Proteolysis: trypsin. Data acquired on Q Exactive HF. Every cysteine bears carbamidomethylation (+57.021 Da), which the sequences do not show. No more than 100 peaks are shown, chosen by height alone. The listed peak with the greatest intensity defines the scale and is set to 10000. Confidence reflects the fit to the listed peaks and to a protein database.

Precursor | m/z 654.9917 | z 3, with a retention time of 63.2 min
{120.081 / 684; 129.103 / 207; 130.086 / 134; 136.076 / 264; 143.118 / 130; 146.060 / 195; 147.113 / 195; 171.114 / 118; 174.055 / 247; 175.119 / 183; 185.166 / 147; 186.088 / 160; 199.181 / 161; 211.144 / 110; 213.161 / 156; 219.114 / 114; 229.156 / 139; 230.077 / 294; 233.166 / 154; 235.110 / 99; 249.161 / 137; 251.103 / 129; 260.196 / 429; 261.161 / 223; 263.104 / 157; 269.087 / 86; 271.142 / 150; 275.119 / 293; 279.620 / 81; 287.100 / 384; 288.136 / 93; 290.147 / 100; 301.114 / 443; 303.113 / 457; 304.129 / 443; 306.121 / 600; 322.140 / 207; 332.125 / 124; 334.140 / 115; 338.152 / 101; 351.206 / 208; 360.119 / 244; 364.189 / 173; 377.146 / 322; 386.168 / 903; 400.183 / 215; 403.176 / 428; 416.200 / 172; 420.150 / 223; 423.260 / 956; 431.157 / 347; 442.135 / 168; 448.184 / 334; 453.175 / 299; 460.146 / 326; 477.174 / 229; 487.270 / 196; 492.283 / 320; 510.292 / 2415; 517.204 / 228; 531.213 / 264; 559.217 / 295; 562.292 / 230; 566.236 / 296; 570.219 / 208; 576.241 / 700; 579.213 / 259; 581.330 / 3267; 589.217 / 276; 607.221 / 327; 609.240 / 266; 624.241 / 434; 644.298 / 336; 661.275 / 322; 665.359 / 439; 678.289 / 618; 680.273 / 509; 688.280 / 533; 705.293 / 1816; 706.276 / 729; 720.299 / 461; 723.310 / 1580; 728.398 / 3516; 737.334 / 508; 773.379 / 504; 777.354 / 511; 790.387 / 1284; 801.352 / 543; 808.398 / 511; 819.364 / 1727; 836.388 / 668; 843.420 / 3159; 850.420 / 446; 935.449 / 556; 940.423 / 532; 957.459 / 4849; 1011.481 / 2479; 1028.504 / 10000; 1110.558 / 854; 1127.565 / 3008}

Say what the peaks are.
y1 +K 147.11 | y2 +L 260.20 | y3 +Y 423.26 | y4 +S 510.29 | y5 +A 581.33 | y6 +F 728.40 | y7 +D 843.42 | y8 +N 957.46 | y9 +A 1028.50 | y10 +V 1127.57 | b3 +VGN 271.14 | b4 +D 386.17 | b5 +W[Trp->Kynurenin] 576.24 | b6 +F 723.31 | b7 +L 836.39 | y1-NH3 130.09 | y4-H2O 492.28 | y9-NH3 1011.48 | y10-NH3 1110.56 | b5-NH3 559.22 | b6-H2O 705.29 | b6-NH3 706.28 | b7-NH3 819.36 | a2 129.10 | a7 808.40 | internal VA-CO 143.12 | internal VA 171.11 | internal LV-CO 185.17 | internal AN 186.09 | internal LV 213.16 | internal FA 219.11 | internal ND 230.08 | internal FL-CO 233.17 | internal SY 251.10 | internal FL 261.16 | internal DF 263.10 | internal GND 287.10 | internal AND 301.11 | internal ASY-H2O 304.13 | internal ASY 322.14 | internal DFA 334.14 | internal W[Trp->Kynurenin]F 338.15 | internal SYL 364.19 | internal NDF 377.15 | internal VAND 400.18 | internal NDW[Trp->Kynurenin] 420.15 | internal ANDF 448.18 | internal DW[Trp->Kynurenin]F 453.18 | internal GNDW[Trp->Kynurenin] 477.17 | imm F 120.08 | imm Y 136.08

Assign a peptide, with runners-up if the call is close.
VGNDW[Trp->Kynurenin]FLVANDFASYLK, probability 90%

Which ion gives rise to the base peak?
The ion y9 gives the peak at m/z 1028.504; it corresponds to the last 9 residues (ANDFASYLK), charge 1+.

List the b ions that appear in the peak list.
b3, b4, b5, b6 and b7.

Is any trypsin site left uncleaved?
It has none.